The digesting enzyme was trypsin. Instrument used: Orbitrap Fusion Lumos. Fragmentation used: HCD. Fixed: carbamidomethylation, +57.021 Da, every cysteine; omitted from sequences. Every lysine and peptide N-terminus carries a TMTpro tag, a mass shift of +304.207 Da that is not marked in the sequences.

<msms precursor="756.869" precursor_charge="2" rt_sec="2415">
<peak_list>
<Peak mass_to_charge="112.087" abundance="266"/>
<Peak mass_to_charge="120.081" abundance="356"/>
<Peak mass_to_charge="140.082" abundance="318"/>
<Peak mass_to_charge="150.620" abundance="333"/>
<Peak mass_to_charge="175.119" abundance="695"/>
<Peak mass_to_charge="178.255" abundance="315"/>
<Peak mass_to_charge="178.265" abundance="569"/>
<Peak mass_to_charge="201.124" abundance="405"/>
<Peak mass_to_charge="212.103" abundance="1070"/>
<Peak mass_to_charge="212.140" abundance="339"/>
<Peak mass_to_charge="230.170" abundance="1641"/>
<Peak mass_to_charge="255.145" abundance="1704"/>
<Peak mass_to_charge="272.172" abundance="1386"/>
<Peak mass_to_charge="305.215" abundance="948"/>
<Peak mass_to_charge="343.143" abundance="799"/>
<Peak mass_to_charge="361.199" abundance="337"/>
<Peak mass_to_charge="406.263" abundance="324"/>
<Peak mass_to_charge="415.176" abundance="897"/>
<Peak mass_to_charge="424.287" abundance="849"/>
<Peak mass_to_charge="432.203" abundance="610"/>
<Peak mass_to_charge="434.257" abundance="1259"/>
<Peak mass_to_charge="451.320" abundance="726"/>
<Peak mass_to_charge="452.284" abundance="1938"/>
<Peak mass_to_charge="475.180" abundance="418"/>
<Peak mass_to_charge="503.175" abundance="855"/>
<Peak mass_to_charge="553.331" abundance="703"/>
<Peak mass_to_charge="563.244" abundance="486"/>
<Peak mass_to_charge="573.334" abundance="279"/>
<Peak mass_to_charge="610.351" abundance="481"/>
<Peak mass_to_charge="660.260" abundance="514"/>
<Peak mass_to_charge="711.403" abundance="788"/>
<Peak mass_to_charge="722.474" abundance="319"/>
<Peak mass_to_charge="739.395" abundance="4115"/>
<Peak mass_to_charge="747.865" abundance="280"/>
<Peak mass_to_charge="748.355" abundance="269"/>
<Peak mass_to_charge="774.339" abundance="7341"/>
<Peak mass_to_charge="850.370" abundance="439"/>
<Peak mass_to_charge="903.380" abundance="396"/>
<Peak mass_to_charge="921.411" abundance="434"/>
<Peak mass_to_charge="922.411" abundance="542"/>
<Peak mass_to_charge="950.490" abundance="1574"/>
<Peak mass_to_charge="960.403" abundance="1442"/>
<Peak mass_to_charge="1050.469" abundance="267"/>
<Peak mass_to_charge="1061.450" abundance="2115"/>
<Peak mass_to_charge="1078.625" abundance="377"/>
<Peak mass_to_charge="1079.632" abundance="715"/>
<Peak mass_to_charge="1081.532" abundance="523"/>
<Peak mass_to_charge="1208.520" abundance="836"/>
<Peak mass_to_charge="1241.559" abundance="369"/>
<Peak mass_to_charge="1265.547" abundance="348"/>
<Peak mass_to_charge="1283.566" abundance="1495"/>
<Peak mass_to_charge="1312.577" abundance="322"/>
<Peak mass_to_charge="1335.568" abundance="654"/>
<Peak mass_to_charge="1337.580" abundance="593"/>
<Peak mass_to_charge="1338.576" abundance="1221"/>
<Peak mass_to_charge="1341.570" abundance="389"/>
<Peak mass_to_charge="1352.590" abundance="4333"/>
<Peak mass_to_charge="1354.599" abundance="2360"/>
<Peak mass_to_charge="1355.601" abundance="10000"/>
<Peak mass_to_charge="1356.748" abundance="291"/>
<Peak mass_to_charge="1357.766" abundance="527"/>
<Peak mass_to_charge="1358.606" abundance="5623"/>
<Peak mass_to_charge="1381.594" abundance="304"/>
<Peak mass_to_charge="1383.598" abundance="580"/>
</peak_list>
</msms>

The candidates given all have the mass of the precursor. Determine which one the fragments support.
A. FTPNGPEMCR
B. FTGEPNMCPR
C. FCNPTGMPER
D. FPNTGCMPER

B

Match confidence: almost certain
Interpreted peaks: 112.087 (imm(R-NH3)) | 120.081 (imm(F)) | 175.119 (y1) | 255.145 (y2-NH3) | 272.172 (y2) | 305.215 (cleaved tag) | 343.143 (int PNM) | 415.176 (y3-NH3) | 424.287 (a1) | 432.203 (y3) | 452.284 (b1) | 503.175 (int PNMC) | 553.331 (b2) | 563.244 (y4) | 610.351 (b3) | 660.260 (y5-NH3) | 711.403 (a4) | 739.395 (b4) | 747.865 (prec-H2O++) | 748.355 (prec-NH3++) | 774.339 (y6) | 903.380 (y7) | 950.490 (b6) | 960.403 (y8) | 1061.450 (y9) | 1081.532 (b7) | 1241.559 (b8)